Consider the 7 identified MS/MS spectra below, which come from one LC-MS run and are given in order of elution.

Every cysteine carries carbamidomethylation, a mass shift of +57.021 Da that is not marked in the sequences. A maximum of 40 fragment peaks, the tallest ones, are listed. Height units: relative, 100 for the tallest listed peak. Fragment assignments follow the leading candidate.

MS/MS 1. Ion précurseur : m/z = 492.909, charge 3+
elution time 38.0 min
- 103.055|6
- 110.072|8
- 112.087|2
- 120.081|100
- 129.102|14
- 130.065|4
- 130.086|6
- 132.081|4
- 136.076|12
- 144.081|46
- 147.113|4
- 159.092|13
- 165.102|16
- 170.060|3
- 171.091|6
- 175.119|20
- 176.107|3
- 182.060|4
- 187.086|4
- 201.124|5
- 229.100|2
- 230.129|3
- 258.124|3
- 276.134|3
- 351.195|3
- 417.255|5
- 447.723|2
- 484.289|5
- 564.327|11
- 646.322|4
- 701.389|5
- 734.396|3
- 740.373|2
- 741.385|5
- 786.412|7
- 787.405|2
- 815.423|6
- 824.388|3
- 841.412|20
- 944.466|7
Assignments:
175.119  y(1) +R
417.255  y(3) +NK
564.327  y(4) +F
701.389  y(5) +H
351.195  y(5) 2+
815.423  y(6) +N
944.466  y(7) +E
276.134  b(2) +FQ
258.124  b(2)-H2O
110.072  imm H
112.087  imm R-NH3
120.081  imm F
159.092  imm W
Peptide: FQAWENHFNKR
Assignment confidence: very high, 99%
Modified residues: none; Order not shown by the fragments: F1-Q2, A3-W4, N9-K10

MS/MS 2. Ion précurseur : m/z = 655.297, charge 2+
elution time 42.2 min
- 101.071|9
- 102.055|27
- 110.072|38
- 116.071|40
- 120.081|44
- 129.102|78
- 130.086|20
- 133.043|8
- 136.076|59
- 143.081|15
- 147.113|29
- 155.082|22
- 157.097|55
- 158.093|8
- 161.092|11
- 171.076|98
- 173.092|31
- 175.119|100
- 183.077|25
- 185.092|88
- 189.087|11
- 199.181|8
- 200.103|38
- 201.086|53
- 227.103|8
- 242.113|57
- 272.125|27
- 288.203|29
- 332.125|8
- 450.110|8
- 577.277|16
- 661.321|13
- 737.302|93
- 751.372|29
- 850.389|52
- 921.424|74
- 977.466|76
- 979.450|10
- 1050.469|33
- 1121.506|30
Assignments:
175.119  y(1) +R
288.203  y(2) +I
577.277  y(4) +CE
737.302  y(5) +C
850.389  y(6) +I
921.424  y(7) +A
1050.469  y(8) +E
1121.506  y(9) +A
189.087  b(2) +ST
158.093  y(1)-NH3
171.076  b(2)-H2O
242.113  b(3)-H2O
161.092  a(2)
155.082  internal TA-H2O
173.092  internal TA
183.077  internal AE-H2O
201.086  internal AE
272.125  internal AEA
450.110  internal CCE
102.055  imm E
133.043  imm C(cam)
Peptide: STAEAICCEIR
Assignment confidence: very high, 99%
Modified residues: only the fixed ones; Order not shown by the fragments: S1-T2, C8-E9

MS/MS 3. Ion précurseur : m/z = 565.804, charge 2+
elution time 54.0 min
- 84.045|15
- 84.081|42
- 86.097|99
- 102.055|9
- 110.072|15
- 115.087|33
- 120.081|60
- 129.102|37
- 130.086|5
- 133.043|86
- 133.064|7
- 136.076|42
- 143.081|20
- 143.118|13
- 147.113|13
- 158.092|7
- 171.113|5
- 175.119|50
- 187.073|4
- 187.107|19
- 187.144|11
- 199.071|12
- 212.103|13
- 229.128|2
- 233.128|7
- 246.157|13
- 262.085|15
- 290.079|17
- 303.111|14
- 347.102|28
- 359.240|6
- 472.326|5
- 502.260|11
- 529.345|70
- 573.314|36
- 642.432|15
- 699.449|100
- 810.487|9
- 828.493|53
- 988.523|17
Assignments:
175.119  y(1) +R
246.157  y(2) +A
359.240  y(3) +L
472.326  y(4) +L
529.345  y(5) +G
642.432  y(6) +L
699.449  y(7) +G
828.493  y(8) +E
988.523  y(9) +C
143.081  b(2) +AA
303.111  b(3) +C
158.092  y(1)-NH3
229.128  y(2)-NH3
810.487  y(8)-H2O
115.087  a(2)
143.118  internal GL-CO
171.113  internal GL
187.073  internal EG
262.085  internal CE-CO
290.079  internal CE
347.102  internal CEG
84.045  imm E-H2O
86.097  imm L/I
102.055  imm E
133.043  imm C(cam)
Peptide: AACEGLGLLAR
Assignment confidence: very high, 99%
Modified residues: only the fixed ones; Order not shown by the fragments: none

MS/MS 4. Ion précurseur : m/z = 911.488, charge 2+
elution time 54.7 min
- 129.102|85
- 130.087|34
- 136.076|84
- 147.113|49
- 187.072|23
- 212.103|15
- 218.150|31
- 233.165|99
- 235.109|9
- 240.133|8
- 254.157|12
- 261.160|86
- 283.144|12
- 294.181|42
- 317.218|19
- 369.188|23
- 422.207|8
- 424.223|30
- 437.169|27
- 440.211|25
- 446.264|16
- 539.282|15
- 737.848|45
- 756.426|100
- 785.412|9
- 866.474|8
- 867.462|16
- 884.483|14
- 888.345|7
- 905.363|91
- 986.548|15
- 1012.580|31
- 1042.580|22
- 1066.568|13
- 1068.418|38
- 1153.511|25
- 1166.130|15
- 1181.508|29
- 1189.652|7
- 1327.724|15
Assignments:
147.113  y(1) +K
218.150  y(2) +A
317.218  y(3) +V
446.264  y(4) +E
756.426  y(7) +PNV
884.483  y(8) +Q
1012.580  y(9) +K
1327.724  y(12) +SDI
261.160  b(2) +LF
424.223  b(3) +Y
1066.568  b(9)
129.102  y(1)-H2O
130.087  y(1)-NH3
866.474  y(8)-H2O
867.462  y(8)-NH3
233.165  a(2)
212.103  internal PN
235.109  internal YA
437.169  internal YASD
440.211  internal PNVE
539.282  internal PNVEV
136.076  imm Y
Peptide: LFYASDIKQPNVEVAK
Assignment confidence: very high, 99%
Modified residues: none; Order not shown by the fragments: L1-F2, S5-I7, P10-V12

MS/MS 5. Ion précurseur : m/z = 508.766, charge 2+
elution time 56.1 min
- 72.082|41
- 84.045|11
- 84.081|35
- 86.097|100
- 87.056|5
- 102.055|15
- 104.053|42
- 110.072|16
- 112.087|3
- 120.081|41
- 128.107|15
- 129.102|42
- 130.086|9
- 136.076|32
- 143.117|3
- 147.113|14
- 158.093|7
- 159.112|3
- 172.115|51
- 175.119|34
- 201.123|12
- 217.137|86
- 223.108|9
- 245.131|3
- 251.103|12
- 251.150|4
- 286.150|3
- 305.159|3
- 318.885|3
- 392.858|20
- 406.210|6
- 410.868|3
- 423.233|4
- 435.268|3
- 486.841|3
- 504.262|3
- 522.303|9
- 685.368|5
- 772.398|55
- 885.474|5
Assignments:
175.119  y(1) +R
423.233  y(3) +TF
522.303  y(4) +V
685.368  y(5) +Y
772.398  y(6) +S
885.474  y(7) +I
245.131  b(2) +MI
158.093  y(1)-NH3
305.159  y(2)-NH3
406.210  y(3)-NH3
217.137  a(2)
201.123  internal IS
223.108  internal SY-CO
251.103  internal SY
72.082  imm V
86.097  imm L/I
104.053  imm M
112.087  imm R-NH3
120.081  imm F
136.076  imm Y
Peptide: MISYVTFR
Assignment confidence: very high, 99%
Modified residues: none; Order not shown by the fragments: T6-F7

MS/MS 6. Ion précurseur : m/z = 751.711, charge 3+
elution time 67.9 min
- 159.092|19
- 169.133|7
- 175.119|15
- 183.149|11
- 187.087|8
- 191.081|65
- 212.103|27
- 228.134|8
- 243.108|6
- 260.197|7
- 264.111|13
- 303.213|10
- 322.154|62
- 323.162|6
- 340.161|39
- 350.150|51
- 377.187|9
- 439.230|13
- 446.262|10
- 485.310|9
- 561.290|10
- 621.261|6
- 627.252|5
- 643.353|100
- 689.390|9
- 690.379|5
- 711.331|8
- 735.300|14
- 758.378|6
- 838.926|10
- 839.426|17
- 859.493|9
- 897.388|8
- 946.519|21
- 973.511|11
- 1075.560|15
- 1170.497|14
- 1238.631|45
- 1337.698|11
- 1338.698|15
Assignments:
260.197  y(2) +LK
446.262  y(4) +GE
561.290  y(5) +D
689.390  y(6) +K
859.493  y(8) +GL
946.519  y(9) +S
1075.560  y(10) +E
1238.631  y(11) +Y
1337.698  y(12) +V
838.926  y(15) 2+ +PNQ
350.150  b(2) +YW
322.154  a(2)
340.161  internal PNQ
439.230  internal LNPN
159.092  imm W
839.426  y(15) 2+ 13C
1338.698  y(12) 13C
Peptide: YWLNPNQVYESGLKDGELK
Assignment confidence: very high, 99%
Modified residues: none; Order not shown by the fragments: Y1-W2, L3-N4, P5-Q7, G12-L13, G16-E17, L18-K19

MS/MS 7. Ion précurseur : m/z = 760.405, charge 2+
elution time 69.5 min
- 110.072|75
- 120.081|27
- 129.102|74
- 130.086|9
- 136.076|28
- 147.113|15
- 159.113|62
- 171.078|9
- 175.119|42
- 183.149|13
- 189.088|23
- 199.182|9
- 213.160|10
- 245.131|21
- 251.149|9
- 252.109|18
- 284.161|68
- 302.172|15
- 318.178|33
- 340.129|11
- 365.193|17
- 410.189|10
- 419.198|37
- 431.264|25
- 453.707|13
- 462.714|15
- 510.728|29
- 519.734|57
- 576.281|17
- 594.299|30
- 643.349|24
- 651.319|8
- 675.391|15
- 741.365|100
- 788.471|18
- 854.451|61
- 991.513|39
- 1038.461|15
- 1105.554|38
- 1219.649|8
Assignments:
175.119  y(1) +R
594.299  y(5)
741.365  y(6) +F
854.451  y(7) +L
991.513  y(8) +H
1105.554  y(9) +N
189.088  b(2) +ST
302.172  b(3) +L
419.198  y(3)-NH3
171.078  b(2)-H2O
284.161  b(3)-H2O
251.149  internal HL
252.109  internal NH
365.193  internal LNH
110.072  imm H
120.081  imm F
Peptide: STLLNHLFGTNFR
Assignment confidence: very high, 99%
Modified residues: none; Order not shown by the fragments: S1-T2, G9-F12

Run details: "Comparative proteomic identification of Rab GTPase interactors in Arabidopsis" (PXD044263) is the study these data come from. The sample analysed here came from Arabidopsis thaliana. The sample: strain: Col-0; material: roots; treatment: naphthyl acetic acid; dose: 5 µM; time: 3 days after treatment (17 days growth); medium: 0.3x Murashige and Skoog, 1% sucrose, liquid; extract: anti-GFP co-immunoprecipitation of crosslinked microsomes. Proteins were proteolysed with trypsin. Instrument for these spectra: Q Exactive.